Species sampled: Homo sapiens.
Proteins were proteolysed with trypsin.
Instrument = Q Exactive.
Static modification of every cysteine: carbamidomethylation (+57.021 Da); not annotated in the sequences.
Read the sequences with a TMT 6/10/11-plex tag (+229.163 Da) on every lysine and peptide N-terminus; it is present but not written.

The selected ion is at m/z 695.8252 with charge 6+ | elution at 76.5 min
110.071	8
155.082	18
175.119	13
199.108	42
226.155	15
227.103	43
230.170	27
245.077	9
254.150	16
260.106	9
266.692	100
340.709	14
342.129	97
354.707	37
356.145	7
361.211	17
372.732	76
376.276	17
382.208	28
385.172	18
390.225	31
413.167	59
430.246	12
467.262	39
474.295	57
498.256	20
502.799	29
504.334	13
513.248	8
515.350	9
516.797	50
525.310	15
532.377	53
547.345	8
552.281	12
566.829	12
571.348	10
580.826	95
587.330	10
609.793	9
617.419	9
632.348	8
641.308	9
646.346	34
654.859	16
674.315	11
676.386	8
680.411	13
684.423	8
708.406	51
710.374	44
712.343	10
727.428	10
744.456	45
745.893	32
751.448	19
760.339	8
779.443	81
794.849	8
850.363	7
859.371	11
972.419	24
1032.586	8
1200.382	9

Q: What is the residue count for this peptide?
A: It contains 33 residues.

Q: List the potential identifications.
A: MLPHAPGVQMQAIPEDAIPEES(+79.97)GDEDEDDPDKR, probability 0.99

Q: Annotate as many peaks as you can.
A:
- Imm-H, 110.071
- PG internal, 155.082
- y1, 175.119
- PE-CO internal, 199.108
- PE internal, 227.103
- intact tag, 230.170
- ED internal, 245.077
- PGV internal, 254.150
- QM internal, 260.106
- y2²⁺, 266.692
- PED internal, 342.129
- b4²⁺, 354.707
- PEE internal, 356.145
- b1, 361.211
- y4²⁺, 372.732
- PGVQ internal, 382.208
- b5²⁺, 390.225
- PEDA internal, 413.167
- y5²⁺, 430.246
- b7²⁺, 467.262
- b2, 474.295
- PGVQM internal, 513.248
- y2-NH3, 515.350
- b8²⁺, 516.797
- y2, 532.377
- y7²⁺, 552.281
- b3, 571.348
- b9²⁺, 580.826
- y8²⁺, 609.793
- PGVQMQ internal, 641.308
- b10²⁺, 646.346
- y9²⁺, 674.315
- a4, 680.411
- b4, 708.406
- b11²⁺, 710.374
- y4-NH3, 727.428
- y4, 744.456
- b12²⁺, 745.893
- a5, 751.448
- y11²⁺, 760.339
- b5, 779.443
- y12-H3PO4²⁺, 794.849
- y13-H3PO4²⁺, 859.371
- y15-H3PO4²⁺, 972.419
- b8, 1032.586

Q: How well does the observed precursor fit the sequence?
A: Referenced to the computed m/z of 695.8241, the error is +1.5 ppm.

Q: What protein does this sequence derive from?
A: Histone deacetylase 1 (HDAC1, Q13547), residues 372 to 404.